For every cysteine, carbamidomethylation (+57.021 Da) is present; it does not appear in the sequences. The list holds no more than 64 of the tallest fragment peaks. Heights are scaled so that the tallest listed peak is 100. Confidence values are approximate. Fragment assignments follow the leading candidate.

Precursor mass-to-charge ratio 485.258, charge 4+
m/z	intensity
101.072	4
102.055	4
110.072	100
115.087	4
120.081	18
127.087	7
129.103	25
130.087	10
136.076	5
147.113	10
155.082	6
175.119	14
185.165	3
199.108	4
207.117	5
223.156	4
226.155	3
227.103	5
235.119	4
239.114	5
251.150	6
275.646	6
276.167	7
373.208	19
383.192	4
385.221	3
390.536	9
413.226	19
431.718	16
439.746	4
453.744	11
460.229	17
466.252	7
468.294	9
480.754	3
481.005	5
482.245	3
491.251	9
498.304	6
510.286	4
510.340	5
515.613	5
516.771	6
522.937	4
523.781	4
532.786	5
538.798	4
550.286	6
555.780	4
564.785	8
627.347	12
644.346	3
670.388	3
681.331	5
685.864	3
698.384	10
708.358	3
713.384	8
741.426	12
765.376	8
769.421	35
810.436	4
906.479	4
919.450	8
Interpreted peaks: 175.119 (y1), 276.167 (y2), 413.226 (y3), 207.117 (y3++), 550.286 (y4), 275.646 (y4++), 708.358 (y6), 765.376 (y7), 383.192 (y7++), 431.718 (y8++), 919.450 (y9), 460.229 (y9++), 516.771 (y10++), 390.536 (y11+++), 385.221 (b3), 498.304 (b4), 627.347 (b5), 698.384 (b6), 769.421 (b7), 906.479 (b8), 453.744 (b8++), 510.286 (b9++), 538.798 (b10++), 644.346 (b13++), 685.864 (b14-H2O++), 670.388 (a6), 741.426 (a7), 480.754 (p-H2O++++), 481.005 (p-NH3++++), 127.087 (internal GP-CO), 155.082 (internal GP), 223.156 (internal HL-CO), 239.114 (internal TH), 251.150 (internal HL), 102.055 (imm. E), 110.072 (imm. H)
Peptide candidates:
- RDLIEAAHLGPGGTHHTR [0.99]
Modifications: none
Formula: C82H132N30O25
Theoretical neutral mass: 1936.9980 Da
Backbone bonds with an ion: 15 of 17
Protein match: Zinc finger and BTB domain-containing protein 11 (ZBTB11, O95625)
Species: Homo sapiens
Measured neutral mass: 1937.003 Da

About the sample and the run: Taxonomy: Homo sapiens. Recorded for this sample: strain: HEK293; material: cells; fraction: 04. Cleaved with trypsin. MS/MS fragmentation: HCD.